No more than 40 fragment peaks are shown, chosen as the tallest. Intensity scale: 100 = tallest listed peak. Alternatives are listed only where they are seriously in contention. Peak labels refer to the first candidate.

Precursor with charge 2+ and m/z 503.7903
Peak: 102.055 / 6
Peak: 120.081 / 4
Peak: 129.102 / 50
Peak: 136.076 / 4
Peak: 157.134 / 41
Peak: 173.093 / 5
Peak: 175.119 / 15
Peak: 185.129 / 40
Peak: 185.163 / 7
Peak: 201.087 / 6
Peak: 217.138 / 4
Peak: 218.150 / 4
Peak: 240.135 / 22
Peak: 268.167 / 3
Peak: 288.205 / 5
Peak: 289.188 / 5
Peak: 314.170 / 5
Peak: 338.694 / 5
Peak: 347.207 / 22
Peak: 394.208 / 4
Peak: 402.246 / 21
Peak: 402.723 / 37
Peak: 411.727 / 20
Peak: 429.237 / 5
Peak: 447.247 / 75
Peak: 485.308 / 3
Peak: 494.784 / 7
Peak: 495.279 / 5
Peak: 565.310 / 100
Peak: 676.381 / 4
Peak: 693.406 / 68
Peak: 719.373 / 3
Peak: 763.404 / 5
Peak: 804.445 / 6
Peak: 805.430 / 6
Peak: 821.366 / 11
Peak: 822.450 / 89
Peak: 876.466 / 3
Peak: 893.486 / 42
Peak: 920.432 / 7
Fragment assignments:
y_1 175.119
y_2 288.205
y_3 402.246
y_4 565.310
y_5 693.406
y_5²⁺ 347.207
y_6 822.450
y_6²⁺ 411.727
y_7 893.486
y_7²⁺ 447.247
b_2 185.129
b_3 314.170
b_6 719.373
y_5-NH3 676.381
y_5-NH3²⁺ 338.694
y_6-H2O 804.445
y_6-NH3 805.430
y_6-H2O²⁺ 402.723
y_7-NH3 876.466
a_2 157.134
precursor-H2O²⁺ 494.784
precursor-NH3²⁺ 495.279
int AE-CO 173.093
int AE 201.087
imm(E) 102.055
imm(Y) 136.076
Likeliest peptide: LAEKYNIR
Confidence: near certain, 99%
Modifications: none | Molecular formula: C45H75N13O13 | Monoisotopic mass: 1005.5607 Da | Error: +5.3 ppm | Matched intensity: 83% | Bond coverage: 7 of 7 | Protein match: Aspartate aminotransferase (aspC, Q6M080) | Specificity: one end was not made by the enzyme

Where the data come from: Organisms in this study: Nitratidesulfovibrio vulgaris str. Hildenborough and Methanococcus maripaludis S2. The sample: treatment: monoculture; material: whole cells; medium: CCMA medium, anaerobic, 37 °C; time: stationary phase. The protease used was trypsin. Instrument and fragmentation method: Orbitrap Exploris 480, HCD.